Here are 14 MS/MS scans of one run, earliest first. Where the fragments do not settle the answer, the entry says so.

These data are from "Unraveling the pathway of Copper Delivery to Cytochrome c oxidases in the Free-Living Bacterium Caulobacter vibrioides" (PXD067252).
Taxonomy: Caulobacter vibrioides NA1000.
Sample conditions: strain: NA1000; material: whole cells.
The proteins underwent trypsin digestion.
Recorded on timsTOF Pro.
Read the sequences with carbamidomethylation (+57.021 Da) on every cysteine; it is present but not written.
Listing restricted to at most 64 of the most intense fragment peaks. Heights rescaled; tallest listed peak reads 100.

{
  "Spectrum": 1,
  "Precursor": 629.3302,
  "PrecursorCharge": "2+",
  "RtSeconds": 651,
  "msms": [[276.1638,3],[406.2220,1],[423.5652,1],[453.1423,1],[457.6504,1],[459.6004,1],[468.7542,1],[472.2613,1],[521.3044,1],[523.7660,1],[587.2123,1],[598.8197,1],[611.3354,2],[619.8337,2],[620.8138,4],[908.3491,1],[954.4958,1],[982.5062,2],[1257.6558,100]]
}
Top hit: GKERPVGEETR
Confidence in the match: long shot
Explained peaks:
  276.1638 y(2) +TR
  982.5062 b(9)
  954.4958 a(9)
  620.8138 prec-NH3^2
  1257.6558 prec

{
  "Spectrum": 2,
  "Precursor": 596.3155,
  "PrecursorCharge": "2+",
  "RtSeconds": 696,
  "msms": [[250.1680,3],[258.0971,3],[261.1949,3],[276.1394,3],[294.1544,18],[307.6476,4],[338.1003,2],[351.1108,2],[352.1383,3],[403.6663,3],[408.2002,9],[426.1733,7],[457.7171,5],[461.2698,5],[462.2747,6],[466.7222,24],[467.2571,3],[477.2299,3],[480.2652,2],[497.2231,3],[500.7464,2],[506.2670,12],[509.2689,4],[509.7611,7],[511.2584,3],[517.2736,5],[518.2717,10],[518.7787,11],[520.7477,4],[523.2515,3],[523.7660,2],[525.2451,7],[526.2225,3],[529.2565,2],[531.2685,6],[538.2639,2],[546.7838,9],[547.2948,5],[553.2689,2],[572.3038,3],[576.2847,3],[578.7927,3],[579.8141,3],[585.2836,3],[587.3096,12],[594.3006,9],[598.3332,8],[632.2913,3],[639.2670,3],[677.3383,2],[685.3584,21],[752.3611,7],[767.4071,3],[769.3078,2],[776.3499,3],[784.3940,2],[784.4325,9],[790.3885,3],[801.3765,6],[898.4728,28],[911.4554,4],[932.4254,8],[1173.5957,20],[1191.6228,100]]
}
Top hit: unidentified

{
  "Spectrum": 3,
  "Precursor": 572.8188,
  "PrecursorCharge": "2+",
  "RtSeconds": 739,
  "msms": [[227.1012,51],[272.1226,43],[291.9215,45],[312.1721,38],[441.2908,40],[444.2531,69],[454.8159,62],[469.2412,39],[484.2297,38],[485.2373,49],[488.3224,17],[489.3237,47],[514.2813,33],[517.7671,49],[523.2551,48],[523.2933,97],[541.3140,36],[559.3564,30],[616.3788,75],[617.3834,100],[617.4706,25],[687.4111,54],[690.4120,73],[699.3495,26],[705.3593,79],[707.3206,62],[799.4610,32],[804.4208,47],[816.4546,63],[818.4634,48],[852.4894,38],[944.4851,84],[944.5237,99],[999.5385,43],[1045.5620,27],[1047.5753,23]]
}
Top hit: unassigned

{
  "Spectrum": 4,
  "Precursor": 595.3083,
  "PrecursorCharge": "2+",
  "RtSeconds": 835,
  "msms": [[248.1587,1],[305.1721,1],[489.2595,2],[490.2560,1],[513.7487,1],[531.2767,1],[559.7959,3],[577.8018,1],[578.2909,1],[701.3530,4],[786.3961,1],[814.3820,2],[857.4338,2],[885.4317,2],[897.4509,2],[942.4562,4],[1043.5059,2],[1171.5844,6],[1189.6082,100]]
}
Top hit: unidentified

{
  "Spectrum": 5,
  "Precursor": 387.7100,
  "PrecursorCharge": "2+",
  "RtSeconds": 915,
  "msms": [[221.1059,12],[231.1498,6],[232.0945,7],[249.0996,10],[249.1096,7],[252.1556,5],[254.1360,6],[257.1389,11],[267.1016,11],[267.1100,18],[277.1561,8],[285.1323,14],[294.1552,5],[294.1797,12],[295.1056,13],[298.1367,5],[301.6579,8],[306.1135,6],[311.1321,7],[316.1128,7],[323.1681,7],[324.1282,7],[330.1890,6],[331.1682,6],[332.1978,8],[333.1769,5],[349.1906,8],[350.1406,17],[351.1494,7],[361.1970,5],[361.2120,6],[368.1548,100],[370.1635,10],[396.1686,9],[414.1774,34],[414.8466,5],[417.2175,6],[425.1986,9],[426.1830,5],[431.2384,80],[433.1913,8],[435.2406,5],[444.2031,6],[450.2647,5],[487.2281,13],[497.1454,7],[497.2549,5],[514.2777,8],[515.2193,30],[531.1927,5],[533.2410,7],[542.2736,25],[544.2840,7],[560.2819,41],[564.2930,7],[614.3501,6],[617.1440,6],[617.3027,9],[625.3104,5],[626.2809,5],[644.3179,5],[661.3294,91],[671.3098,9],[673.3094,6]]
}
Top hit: unassigned

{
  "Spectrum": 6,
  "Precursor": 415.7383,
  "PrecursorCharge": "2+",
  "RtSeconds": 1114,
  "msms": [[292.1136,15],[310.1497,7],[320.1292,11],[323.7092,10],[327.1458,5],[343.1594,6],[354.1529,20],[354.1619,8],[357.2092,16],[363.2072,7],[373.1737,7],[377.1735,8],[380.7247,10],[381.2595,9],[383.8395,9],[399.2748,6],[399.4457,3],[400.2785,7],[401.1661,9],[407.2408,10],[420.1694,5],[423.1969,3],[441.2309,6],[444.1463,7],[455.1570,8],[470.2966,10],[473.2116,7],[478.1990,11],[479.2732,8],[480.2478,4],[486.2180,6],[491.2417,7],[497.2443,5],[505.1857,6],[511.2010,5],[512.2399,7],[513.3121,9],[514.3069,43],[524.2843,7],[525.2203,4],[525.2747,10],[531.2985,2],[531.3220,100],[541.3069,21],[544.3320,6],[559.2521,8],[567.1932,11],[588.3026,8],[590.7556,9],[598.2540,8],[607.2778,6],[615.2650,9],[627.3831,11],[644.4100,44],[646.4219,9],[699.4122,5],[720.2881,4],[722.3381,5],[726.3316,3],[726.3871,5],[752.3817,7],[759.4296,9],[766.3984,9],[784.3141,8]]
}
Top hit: none found

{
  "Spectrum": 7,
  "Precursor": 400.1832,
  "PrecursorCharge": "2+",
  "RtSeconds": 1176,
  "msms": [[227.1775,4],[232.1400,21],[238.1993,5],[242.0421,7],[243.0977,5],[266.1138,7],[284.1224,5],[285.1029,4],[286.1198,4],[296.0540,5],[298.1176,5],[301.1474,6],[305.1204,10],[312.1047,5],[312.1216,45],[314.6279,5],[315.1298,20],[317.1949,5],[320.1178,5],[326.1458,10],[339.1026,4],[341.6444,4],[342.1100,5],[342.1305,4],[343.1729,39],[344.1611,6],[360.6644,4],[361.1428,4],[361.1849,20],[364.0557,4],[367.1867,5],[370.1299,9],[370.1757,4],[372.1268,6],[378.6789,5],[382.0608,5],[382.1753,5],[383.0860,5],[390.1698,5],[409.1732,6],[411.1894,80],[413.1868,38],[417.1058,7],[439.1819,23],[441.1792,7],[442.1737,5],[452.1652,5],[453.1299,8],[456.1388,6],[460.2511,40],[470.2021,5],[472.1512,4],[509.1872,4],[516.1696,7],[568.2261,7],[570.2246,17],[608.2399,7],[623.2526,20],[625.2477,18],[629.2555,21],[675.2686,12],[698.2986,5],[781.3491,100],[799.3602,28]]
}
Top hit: not identified

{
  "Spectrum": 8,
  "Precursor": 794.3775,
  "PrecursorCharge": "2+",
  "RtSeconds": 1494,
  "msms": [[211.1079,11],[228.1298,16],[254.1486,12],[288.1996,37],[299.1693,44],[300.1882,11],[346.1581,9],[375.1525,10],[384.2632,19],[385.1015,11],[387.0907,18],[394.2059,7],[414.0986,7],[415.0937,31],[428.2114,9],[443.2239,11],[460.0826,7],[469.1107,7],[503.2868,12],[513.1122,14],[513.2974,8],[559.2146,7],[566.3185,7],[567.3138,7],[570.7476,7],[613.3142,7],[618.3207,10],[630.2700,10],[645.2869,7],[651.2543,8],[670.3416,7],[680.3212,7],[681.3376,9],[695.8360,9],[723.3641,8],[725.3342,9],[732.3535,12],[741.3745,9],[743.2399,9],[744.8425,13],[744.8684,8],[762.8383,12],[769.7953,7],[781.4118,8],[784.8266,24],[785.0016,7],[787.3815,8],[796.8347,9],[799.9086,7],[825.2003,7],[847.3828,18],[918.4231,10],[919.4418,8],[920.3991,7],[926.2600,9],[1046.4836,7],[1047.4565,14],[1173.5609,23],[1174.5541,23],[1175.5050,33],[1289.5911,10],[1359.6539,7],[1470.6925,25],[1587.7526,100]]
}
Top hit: not identified

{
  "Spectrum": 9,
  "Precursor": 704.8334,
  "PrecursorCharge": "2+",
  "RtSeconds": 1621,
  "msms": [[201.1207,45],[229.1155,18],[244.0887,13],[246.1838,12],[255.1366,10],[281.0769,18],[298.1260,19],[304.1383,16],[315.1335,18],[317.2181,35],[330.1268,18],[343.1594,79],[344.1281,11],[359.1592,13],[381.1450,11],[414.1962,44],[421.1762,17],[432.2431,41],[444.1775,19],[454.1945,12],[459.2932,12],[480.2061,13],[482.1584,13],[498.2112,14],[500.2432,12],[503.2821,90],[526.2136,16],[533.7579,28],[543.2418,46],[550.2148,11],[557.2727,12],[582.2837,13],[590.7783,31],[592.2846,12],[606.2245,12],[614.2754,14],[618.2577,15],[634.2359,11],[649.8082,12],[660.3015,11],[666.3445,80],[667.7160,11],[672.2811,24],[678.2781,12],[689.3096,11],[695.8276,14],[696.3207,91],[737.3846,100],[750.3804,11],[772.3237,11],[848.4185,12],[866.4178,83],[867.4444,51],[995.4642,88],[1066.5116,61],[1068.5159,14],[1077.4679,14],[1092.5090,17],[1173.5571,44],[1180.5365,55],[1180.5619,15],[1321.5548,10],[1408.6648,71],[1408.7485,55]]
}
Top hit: no confident match
Some peaks fit a peptide that may have been co-isolated: VENAEQAYADAVK (2+), giving y(3) 317.2181, b(3) 343.1594, b(4) 414.1962, y(4) 432.2431, y(5) 503.2821, b(5) 543.2418, y(6) 666.3445, y(7) 737.3846

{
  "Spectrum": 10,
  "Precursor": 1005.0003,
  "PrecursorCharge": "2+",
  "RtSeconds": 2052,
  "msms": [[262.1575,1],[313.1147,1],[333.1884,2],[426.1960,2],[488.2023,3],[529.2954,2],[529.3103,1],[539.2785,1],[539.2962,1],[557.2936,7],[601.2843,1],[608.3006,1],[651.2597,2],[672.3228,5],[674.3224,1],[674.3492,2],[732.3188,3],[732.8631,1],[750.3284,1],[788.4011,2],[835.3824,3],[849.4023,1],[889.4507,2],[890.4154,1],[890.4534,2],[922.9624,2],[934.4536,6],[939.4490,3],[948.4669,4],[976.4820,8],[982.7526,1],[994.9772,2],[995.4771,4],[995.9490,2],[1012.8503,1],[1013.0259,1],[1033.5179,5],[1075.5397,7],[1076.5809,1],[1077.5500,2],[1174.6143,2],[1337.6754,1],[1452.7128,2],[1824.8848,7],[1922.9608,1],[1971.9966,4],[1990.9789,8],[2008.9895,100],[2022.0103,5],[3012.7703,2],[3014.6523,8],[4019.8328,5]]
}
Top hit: unknown
Some peaks fit a peptide that may have been co-isolated: LANGSIDYVVSTNQNVASR (2+), giving y(3) 333.1884, y(7) 788.4011, y(8) 889.4507, y(9) 976.4820, y(11) 1174.6143, y(12) 1337.6754, y(13) 1452.7128

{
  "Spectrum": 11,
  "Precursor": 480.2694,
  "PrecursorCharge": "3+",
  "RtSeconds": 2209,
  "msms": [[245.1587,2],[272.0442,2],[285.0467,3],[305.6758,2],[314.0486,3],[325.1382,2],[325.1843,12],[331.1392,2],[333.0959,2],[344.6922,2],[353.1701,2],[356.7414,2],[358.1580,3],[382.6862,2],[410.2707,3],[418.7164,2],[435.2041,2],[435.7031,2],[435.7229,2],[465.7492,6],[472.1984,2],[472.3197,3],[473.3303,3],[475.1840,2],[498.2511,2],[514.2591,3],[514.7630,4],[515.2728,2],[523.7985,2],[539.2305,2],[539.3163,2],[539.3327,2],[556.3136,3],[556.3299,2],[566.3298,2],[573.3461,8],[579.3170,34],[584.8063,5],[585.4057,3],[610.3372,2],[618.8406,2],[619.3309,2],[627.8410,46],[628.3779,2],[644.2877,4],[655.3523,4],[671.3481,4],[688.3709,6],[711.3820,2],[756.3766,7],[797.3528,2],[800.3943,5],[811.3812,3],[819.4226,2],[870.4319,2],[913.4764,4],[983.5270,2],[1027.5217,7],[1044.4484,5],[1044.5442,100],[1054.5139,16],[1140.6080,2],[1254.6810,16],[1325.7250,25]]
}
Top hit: none found

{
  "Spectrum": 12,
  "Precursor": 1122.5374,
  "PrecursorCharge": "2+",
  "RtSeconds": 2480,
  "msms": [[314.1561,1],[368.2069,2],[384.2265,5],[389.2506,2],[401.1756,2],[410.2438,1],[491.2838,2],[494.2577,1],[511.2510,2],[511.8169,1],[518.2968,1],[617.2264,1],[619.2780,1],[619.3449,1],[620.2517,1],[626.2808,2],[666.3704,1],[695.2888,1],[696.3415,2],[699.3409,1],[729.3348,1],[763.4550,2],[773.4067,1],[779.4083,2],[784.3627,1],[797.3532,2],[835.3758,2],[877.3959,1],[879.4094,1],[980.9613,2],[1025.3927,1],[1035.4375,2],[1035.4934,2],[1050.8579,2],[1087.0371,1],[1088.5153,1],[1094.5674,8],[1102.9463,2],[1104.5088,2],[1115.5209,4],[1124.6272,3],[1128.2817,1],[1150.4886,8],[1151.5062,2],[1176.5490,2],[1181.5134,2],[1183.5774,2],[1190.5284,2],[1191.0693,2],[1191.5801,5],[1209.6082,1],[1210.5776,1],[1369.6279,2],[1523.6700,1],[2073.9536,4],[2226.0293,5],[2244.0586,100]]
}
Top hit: none found

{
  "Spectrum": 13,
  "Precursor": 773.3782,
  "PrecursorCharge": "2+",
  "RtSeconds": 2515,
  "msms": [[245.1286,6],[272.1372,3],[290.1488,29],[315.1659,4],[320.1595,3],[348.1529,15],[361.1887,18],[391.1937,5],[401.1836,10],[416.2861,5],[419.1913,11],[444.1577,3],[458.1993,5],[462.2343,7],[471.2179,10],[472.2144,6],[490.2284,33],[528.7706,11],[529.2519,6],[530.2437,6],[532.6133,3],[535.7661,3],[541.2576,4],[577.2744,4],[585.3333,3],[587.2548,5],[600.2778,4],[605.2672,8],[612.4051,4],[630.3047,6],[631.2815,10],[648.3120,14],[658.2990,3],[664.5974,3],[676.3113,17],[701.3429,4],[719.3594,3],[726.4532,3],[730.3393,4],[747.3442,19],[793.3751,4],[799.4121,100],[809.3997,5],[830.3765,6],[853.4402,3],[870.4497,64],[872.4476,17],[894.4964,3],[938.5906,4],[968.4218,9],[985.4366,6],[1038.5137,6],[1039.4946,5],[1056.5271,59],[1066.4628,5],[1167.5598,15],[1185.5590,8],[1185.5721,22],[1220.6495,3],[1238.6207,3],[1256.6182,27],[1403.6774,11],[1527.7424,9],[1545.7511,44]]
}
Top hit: unassigned
Some peaks fit a peptide that may have been co-isolated: EFDDNKVHLSLTANPSHLEIVNPVVIGK (4+), giving y(4) 416.2861, y(6) 612.4051, y(7) 726.4532, b(8) 985.4366, b(10) 1185.5590

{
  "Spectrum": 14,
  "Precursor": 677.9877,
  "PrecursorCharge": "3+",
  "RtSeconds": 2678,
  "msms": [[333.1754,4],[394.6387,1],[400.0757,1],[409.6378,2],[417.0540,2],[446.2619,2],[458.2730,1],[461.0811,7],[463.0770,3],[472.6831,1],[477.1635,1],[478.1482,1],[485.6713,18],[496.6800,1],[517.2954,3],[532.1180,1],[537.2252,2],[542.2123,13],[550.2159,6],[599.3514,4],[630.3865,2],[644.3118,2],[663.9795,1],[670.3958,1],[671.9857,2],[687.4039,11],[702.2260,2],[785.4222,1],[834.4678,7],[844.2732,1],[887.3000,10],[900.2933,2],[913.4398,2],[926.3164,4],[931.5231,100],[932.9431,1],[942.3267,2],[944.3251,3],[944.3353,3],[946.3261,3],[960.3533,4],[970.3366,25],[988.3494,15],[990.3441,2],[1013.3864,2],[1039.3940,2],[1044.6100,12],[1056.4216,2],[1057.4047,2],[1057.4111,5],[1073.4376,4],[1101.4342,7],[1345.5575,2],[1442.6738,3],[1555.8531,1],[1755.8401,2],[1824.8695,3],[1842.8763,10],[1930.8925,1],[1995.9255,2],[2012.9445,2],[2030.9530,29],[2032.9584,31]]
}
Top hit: no peptide assigned